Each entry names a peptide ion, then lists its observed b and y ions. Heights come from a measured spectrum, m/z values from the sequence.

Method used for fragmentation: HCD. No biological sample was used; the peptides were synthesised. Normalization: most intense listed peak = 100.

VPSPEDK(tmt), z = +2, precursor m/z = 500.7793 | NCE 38
197.13 / 12 b2, 284.16 / 8 b3, 359.20 / 100 y4++,
376.28 / 33 y1, 402.72 / 13 y5++, 451.25 / 10 y6++,
491.30 / 37 y2, 620.35 / 29 y3, 717.40 / 52 y4,
804.43 / 31 y5, 901.48 / 3 y6

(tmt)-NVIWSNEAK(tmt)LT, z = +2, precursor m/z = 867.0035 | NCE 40
344.21 / 100 b1, 443.28 / 91 b2, 556.37 / 57 b3,
590.41 / 11 y3, 661.44 / 12 y4, 742.44 / 12 b4,
750.93 / 10 b9++, 790.49 / 4 y5, 807.47 / 1 b10++,
829.48 / 7 b5, 904.53 / 4 y6, 943.52 / 5 b6,
991.56 / 10 y7, 1072.56 / 8 b7, 1143.60 / 6 b8,
1177.64 / 8 y8, 1290.73 / 3 y9

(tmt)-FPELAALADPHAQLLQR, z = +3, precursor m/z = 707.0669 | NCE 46
175.12 / 46 y1, 303.18 / 12 y2, 377.24 / 95 b1,
416.26 / 17 y3, 433.25 / 26 y7++, 474.29 / 6 b2,
481.78 / 2 y8++, 529.35 / 16 y4, 603.33 / 100 b3,
657.40 / 31 y5, 716.42 / 67 b4, 728.44 / 92 y6,
787.46 / 56 b5, 858.49 / 36 b6, 865.50 / 19 y7,
962.55 / 44 y8, 971.58 / 5 b7, 1157.64 / 4 b9

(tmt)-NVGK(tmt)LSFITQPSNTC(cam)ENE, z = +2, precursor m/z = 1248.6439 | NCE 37
148.06 / 3 y1, 344.21 / 32 b1, 443.28 / 22 b2,
500.30 / 11 b3, 551.18 / 13 y4, 652.22 / 5 y5,
709.94 / 63 b9++, 773.97 / 100 b10++, 857.56 / 56 b4,
866.01 / 5 b12++, 923.04 / 12 b13++, 950.35 / 36 y8,
970.64 / 43 b5, 973.56 / 6 b14++, 1053.57 / 3 b15++,
1057.68 / 38 b6, 1118.10 / 3 b16++, 1204.75 / 48 b7,
1317.83 / 34 b8, 1418.88 / 21 b9, 1546.94 / 25 b10

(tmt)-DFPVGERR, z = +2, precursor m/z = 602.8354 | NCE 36
175.12 / 100 y1, 331.22 / 12 y2, 345.20 / 47 b1,
357.21 / 4 y6++, 430.74 / 32 y7++, 492.27 / 19 b2,
515.78 / 13 b7++, 517.28 / 1 y4, 589.32 / 5 b3,
688.39 / 11 b4, 713.41 / 9 y6, 745.41 / 8 b5,
860.47 / 20 y7, 874.45 / 22 b6, 1030.55 / 31 b7

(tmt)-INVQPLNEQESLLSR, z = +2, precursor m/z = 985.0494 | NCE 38
175.12 / 27 y1, 262.15 / 9 y2, 343.25 / 69 b1,
375.24 / 9 y3, 457.30 / 97 b2, 488.32 / 7 y4,
556.37 / 56 b3, 575.35 / 34 y5, 684.42 / 100 b4,
704.39 / 7 y6, 781.48 / 4 b5, 832.45 / 25 y7,
894.56 / 11 b6, 961.49 / 9 y8, 1008.60 / 11 b7,
1075.54 / 10 y9, 1137.65 / 7 b8, 1188.62 / 6 y10,
1285.67 / 60 y11, 1394.75 / 2 b10, 1413.73 / 11 y12,
1512.80 / 5 y13, 1626.84 / 14 y14

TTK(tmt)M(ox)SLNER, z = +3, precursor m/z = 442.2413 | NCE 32
175.12 / 17 y1, 203.10 / 16 b2, 280.68 / 1 b3++,
304.16 / 10 y2, 354.20 / 1 b4++, 383.18 / 4 y6++,
418.20 / 60 y3, 531.29 / 61 y4, 560.36 / 33 b3,
561.81 / 73 y7++, 612.33 / 20 y8++, 618.32 / 100 y5,
765.36 / 21 y6